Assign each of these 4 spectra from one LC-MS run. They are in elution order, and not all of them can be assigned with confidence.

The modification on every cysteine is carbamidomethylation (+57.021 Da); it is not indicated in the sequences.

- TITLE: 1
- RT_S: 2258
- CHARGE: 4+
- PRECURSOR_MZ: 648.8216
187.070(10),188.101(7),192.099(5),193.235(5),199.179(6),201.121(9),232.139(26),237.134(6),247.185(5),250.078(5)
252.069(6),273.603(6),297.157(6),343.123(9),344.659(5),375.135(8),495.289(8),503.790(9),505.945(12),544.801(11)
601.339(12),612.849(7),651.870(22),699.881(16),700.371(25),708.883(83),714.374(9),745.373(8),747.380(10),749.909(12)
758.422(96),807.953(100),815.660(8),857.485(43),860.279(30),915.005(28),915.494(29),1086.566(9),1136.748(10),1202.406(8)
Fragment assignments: {"232.139": "y2", "747.380": "y7", "544.801": "y10 2+", "601.339": "y11 2+", "651.870": "y12 2+", "708.883": "y13 2+", "758.422": "y14 2+", "505.945": "y14 3+", "807.953": "y15 2+", "857.485": "y16 2+", "915.005": "y17 2+", "699.881": "y13-H2O 2+", "700.371": "y13-NH3 2+", "749.909": "y14-NH3 2+", "343.123": "b4-NH3", "860.279": "b8-H2O", "188.101": "a2", "187.070": "int(GE)"}
What it could be:
#1 QSSGENCDVVVNTLGKRAPAFEGR picked at isotope +1	very likely, 90%

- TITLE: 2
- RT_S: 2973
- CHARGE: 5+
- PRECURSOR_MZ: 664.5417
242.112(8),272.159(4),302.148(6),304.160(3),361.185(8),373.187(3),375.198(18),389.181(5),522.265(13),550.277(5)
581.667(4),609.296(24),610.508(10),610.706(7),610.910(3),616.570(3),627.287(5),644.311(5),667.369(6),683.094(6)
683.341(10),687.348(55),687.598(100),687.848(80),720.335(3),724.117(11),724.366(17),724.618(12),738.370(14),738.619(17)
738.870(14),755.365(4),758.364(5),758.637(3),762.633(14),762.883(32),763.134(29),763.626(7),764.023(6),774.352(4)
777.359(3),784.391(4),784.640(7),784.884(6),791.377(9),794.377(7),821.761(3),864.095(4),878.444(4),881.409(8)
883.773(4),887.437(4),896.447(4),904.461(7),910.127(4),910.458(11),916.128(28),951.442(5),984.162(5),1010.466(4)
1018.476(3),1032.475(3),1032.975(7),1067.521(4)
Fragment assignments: {"581.667": "y14 3+", "667.369": "y16 3+", "821.761": "y20 3+", "883.773": "y22 3+", "916.128": "y23 3+", "984.162": "y25 3+", "272.159": "b3"}
What it could be:
#1 LASPGFPGEYANDQERRWTLTAPPGYRLR	very likely, 90%

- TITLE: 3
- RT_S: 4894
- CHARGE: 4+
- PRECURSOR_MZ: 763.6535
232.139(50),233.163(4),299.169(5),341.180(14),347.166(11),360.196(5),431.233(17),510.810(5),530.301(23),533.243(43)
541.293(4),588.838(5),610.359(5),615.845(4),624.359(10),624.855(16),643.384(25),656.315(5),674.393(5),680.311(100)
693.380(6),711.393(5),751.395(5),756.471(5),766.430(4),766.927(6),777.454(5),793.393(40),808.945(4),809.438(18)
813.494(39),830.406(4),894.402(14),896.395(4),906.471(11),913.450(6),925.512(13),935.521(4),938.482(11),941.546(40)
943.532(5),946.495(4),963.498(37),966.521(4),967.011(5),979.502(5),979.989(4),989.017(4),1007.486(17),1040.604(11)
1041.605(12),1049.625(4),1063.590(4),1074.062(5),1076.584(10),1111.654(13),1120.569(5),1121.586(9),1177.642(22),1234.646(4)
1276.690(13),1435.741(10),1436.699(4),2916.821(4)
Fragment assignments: {"232.139": "y2", "347.166": "y3", "533.243": "y4", "680.311": "y5", "793.393": "y6", "906.471": "y7", "963.498": "y8", "1076.584": "y9", "1177.642": "y10", "1276.690": "y11", "808.945": "y14 2+", "966.521": "y17 2+", "894.402": "b8", "1007.486": "b9", "1120.569": "b10", "830.406": "b8-CH4SO", "979.502": "b18-H2O 2+", "979.989": "b18-NH3 2+", "1121.586": "b21-NH3 2+", "341.180": "int(PDK)", "541.293": "int(PDKVT)"}
What it could be:
#1 MTM(ox)DKTGLLLLSDPDKVTIGLLFWDGR	toss-up, 60%
#2 M(ox)TMDKTGLLLLSDPDKVTIGLLFWDGR	long shot, 35%
Another precursor seems to contribute: LDAHKVLSALQAVQGLLVAQGR [z=3] - y3 360.196, y4 431.233, y5 530.301, y6 643.384, y7 756.471, b7 777.454, y8 813.494, b9 935.521, y9 941.546, y11 1111.654

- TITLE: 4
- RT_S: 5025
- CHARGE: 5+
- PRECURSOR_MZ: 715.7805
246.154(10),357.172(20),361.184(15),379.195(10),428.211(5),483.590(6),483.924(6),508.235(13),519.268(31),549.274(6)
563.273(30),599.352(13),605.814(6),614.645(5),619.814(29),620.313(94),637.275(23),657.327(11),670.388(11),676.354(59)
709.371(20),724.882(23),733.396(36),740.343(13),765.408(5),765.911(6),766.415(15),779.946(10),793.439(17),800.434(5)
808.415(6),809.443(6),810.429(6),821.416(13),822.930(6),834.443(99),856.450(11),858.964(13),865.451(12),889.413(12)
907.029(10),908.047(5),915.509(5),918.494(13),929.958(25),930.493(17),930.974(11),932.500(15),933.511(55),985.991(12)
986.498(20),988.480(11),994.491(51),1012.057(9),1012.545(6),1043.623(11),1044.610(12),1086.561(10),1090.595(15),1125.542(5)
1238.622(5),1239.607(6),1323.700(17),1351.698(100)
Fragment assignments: {"246.154": "y2", "519.268": "y4", "620.313": "y5", "733.396": "y6", "834.443": "y7", "933.511": "y8", "889.413": "b8", "988.480": "b9", "1125.542": "b10", "563.273": "b10 2+", "1238.622": "b11", "619.814": "b11 2+", "1351.698": "b12", "676.354": "b12 2+", "724.882": "b13 2+", "483.590": "b13 3+", "865.451": "b16 2+", "929.958": "b17 2+", "994.491": "b18 2+", "1086.561": "b20 2+", "915.509": "y8-H2O", "856.450": "b16-H2O 2+", "985.991": "b18-NH3 2+", "1323.700": "a12", "357.172": "int(LNE)", "379.195": "int(PPPS)", "428.211": "int(ALNE)", "508.235": "int(PPPSE)", "637.275": "int(PPPSEE)", "483.924": "b13 3+ iso1", "986.498": "b18-NH3 2+ iso1"}
What it could be:
#1 SGNTFRPEVHLLPPPSEELALNELVTLTCLAR picked at isotope +1	very likely, 85%
#2 something unlisted	long shot, 15%

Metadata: Species of origin: Homo sapiens. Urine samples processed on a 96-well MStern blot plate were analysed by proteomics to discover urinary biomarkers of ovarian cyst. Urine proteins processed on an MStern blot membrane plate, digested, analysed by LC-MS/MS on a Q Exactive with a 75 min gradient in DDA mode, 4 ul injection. Recorded for this sample: material: urine; method: MStern blot, Q Exactive, 75 min gradient, DDA. Digest: trypsin. Ion dissociation was performed by HCD.